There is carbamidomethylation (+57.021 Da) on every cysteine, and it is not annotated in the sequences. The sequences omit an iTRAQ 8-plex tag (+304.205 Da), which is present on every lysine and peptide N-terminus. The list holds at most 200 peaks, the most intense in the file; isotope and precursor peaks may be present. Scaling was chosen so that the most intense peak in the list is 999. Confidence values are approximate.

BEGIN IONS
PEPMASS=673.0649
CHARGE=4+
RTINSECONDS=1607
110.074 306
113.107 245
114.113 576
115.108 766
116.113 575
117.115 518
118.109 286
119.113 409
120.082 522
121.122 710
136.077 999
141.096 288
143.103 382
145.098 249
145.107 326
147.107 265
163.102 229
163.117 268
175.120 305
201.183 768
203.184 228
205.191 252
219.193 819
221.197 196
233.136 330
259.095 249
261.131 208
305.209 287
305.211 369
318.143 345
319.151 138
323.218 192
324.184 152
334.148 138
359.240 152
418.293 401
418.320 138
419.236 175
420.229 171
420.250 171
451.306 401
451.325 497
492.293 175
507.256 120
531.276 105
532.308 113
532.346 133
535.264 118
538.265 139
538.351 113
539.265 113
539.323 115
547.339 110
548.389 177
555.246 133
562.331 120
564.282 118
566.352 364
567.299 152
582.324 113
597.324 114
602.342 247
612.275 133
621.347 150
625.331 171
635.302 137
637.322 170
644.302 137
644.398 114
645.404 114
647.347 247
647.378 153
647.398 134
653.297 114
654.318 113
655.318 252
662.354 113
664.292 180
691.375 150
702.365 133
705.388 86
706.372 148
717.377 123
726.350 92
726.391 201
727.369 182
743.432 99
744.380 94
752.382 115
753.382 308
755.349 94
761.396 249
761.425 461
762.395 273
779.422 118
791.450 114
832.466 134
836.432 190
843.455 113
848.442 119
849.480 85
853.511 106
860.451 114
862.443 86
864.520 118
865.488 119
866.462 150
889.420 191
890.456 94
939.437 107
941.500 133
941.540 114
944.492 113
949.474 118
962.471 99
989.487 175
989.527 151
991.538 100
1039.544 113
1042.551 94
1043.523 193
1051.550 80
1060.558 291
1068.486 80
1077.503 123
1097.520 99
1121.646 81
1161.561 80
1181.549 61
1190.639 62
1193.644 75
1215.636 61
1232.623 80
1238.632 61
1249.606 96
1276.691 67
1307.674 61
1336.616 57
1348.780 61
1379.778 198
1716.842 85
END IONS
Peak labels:
451.33: y(1)
566.35: y(2)
726.39: y(3)
418.29: b(1)
532.35: b(2)
647.38: b(3)
761.40: b(4)
989.53: b(6)
1060.56: b(7)
744.38: b(4)-NH3
843.46: b(5)-NH3
1042.55: b(7)-H2O
1043.52: b(7)-NH3
136.08: imm(Y)
113.11: reporter
114.11: reporter
115.11: reporter
116.11: reporter
117.12: reporter
118.11: reporter
119.11: reporter
121.12: reporter
Peptide call: INDNVEAPYGYMEYCDK (prob. 99%)
PTMs: only the fixed ones
Calculated monoisotopic mass: 2688.2661 Da
Precursor error: -13.2 ppm
Explained intensity: 28%
Bonds covered: 9 of 16
Neutral mass: 2688.230 Da
Order taken from the database: V5-E6, P8-Y14

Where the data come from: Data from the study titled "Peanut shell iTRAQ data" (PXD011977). The sample was sourced from Arachis hypogaea. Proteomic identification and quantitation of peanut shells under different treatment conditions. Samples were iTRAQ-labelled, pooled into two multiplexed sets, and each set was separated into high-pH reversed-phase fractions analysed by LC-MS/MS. Sample details: run type: fraction series; material: shell; extract: high-pH reversed-phase peptide fraction; itraq channels: mixed treatment conditions. Proteins were proteolysed with trypsin. Acquisition was done on TripleTOF 5600.